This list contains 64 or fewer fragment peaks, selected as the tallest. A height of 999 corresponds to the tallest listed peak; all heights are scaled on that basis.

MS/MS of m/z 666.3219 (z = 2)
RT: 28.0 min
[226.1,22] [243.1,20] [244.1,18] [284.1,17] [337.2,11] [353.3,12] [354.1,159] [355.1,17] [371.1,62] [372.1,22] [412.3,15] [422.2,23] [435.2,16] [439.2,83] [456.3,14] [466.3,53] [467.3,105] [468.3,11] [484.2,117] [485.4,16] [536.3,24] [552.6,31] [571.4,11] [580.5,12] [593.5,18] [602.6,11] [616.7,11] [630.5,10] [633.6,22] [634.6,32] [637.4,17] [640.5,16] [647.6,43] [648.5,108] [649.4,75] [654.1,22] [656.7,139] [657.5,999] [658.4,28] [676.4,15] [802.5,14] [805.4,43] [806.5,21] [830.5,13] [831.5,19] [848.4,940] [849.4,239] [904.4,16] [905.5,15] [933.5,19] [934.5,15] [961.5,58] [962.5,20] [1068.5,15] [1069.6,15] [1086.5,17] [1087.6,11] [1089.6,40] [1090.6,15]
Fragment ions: 226.1 b_2-NH3; 243.1 b_2; 354.1 b_3-NH3; 355.1 b_3-NH3 13C; 371.1 b_3; 372.1 b_3 13C; 466.3 b_4-H2O; 467.3 b_4-NH3; 468.3 b_4-NH3 13C; 484.2 b_4; 485.4 b_4 13C; 536.3 y_4; 657.5 p-H2O(2+); 848.4 y_7; 849.4 y_7 13C; 961.5 y_8; 962.5 y_8 13C; 1089.6 y_9; 1090.6 y_9 13C
Shortlist:
#1 QNQIPNTTMER, probability 99%
Calculated mass: 1330.6299 Da; Mass error: -0.5 ppm; Intensity explained: 73%; Bonds covered: 4 of 10; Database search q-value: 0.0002; Source protein: Cell wall binding protein cwp9 (cwp9, Q183N5); Residues whose order the peaks leave open: Q1-N2, P5-T7, T8-R11

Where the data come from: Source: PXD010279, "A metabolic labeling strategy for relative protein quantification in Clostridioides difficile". The specimen is from Clostridioides difficile 630. Cytosolic protein from sonicated cells, 14N sample mixed 1:1 with 15N heavy standard, SDS-PAGE with 10 gel slices, in-gel trypsin digestion, iRT peptides; nanoLC C18 80 min gradient, LTQ Orbitrap Velos Pro, top-20 DDA. Sample conditions: strain: 630Δerm; material: cells; extract: cytosolic protein fraction; medium: brain heart infusion (BHI) complex medium; time: late exponential phase; internal standard: 15N-labelled cells grown on 15N-CDCM. The proteins were cleaved with trypsin. Tandem mass spectra were obtained on LTQ Orbitrap Velos by means of CID fragmentation. Fragments were measured at unit resolution, so match them within 0.5 m/z.